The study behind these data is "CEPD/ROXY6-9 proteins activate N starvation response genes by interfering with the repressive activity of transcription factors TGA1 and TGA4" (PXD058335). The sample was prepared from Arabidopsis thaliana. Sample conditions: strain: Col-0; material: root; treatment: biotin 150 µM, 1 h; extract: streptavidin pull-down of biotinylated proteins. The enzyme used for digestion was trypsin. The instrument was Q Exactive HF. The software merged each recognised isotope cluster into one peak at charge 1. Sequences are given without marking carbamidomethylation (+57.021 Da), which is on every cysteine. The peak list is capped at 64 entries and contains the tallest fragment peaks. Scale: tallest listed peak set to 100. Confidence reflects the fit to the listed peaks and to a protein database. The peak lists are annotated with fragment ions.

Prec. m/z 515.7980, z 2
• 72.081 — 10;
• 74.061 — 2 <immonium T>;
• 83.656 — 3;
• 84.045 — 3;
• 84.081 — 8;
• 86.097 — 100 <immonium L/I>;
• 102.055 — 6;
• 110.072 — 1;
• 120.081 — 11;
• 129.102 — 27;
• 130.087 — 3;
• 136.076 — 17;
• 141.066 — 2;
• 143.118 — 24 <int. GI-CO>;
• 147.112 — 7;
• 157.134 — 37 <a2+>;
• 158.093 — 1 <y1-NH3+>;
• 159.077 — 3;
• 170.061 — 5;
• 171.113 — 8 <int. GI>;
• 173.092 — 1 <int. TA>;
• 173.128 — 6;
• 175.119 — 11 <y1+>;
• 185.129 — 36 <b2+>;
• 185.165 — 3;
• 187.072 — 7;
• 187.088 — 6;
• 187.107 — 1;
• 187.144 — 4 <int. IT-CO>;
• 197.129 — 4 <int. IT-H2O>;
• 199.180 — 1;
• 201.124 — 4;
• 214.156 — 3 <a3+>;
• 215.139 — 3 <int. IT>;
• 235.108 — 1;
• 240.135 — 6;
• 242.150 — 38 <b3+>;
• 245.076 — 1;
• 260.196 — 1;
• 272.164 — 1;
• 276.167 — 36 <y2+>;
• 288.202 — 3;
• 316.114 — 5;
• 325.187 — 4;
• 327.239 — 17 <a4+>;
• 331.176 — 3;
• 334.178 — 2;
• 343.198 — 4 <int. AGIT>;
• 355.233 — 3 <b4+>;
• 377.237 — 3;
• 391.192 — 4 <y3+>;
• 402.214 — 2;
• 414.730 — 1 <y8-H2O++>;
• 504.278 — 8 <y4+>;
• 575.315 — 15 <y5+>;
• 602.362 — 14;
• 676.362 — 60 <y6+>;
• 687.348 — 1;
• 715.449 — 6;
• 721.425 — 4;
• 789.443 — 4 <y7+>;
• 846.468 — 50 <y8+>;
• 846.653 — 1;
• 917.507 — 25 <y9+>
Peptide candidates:
1. IAGITALDTR (confidence 0.99)
Chemical formula: C44H79N13O15; Calculated monoisotopic mass: 1029.5819 Da; Precursor mass error: -0.4 ppm; Intensity explained: 72%; Cleavages seen: 9 of 9; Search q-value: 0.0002; Observed mass: 1029.581 Da